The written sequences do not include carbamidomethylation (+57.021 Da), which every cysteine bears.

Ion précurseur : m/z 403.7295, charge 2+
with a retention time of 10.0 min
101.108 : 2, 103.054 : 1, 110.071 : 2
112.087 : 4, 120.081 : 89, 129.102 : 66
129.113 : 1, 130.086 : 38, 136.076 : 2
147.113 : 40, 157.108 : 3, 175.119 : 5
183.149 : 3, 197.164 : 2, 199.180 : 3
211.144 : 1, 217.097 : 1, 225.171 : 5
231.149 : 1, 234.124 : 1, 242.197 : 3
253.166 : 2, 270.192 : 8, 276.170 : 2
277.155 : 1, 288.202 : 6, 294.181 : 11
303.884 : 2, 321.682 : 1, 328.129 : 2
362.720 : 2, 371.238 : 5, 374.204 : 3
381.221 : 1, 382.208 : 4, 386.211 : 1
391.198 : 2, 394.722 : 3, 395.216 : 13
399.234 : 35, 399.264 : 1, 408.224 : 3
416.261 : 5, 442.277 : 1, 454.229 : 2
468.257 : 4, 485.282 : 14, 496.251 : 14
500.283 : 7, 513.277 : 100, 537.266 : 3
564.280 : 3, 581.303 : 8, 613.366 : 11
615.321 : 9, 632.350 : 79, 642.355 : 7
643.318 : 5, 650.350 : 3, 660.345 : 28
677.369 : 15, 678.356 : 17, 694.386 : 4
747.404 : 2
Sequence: RIEGGFK
Match probability: 40%
Also possible: REIGGFK (35%)
Interpreted peaks under the best match:
101.108 : 2 = imm. K, 103.054 : 1 = ?, 110.071 : 2 = ?
112.087 : 4 = imm. R-NH3, 120.081 : 89 = imm. F, 129.102 : 66 = y1-H2O
129.113 : 1 = a1, 130.086 : 38 = y1-NH3, 136.076 : 2 = ?
147.113 : 40 = y1, 157.108 : 3 = ?, 175.119 : 5 = ?
183.149 : 3 = ?, 197.164 : 2 = ?, 199.180 : 3 = ?
211.144 : 1 = ?, 217.097 : 1 = ?, 225.171 : 5 = ?
231.149 : 1 = ?, 234.124 : 1 = ?, 242.197 : 3 = a2
253.166 : 2 = b2-NH3, 270.192 : 8 = b2, 276.170 : 2 = y2-H2O
277.155 : 1 = y2-NH3, 288.202 : 6 = ?, 294.181 : 11 = y2
303.884 : 2 = ?, 321.682 : 1 = ?, 328.129 : 2 = ?
362.720 : 2 = ?, 371.238 : 5 = a3, 374.204 : 3 = ?
381.221 : 1 = b3-H2O, 382.208 : 4 = b3-NH3, 386.211 : 1 = ?
391.198 : 2 = y4-NH3, 394.722 : 3 = parent-H2O²⁺, 395.216 : 13 = parent-NH3²⁺
399.234 : 35 = b3, 399.264 : 1 = ?, 408.224 : 3 = y4
416.261 : 5 = ?, 442.277 : 1 = ?, 454.229 : 2 = ?
468.257 : 4 = ?, 485.282 : 14 = a5, 496.251 : 14 = b5-NH3
500.283 : 7 = ?, 513.277 : 100 = b5, 537.266 : 3 = y5
564.280 : 3 = ?, 581.303 : 8 = ?, 613.366 : 11 = ?
615.321 : 9 = ?, 632.350 : 79 = a6, 642.355 : 7 = ?
643.318 : 5 = b6-NH3, 650.350 : 3 = y6, 660.345 : 28 = b6
677.369 : 15 = ?, 678.356 : 17 = ?, 694.386 : 4 = ?
747.404 : 2 = ?

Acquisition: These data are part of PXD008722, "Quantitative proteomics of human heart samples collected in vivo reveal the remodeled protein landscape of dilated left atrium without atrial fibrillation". Sample from Homo sapiens. Sample conditions: material: right atrium biopsy; clinical group: mitral valve regurgitation; fraction: 11. Proteolytic enzyme: trypsin. The instrument in this experiment was Q Exactive; ions were fragmented by HCD.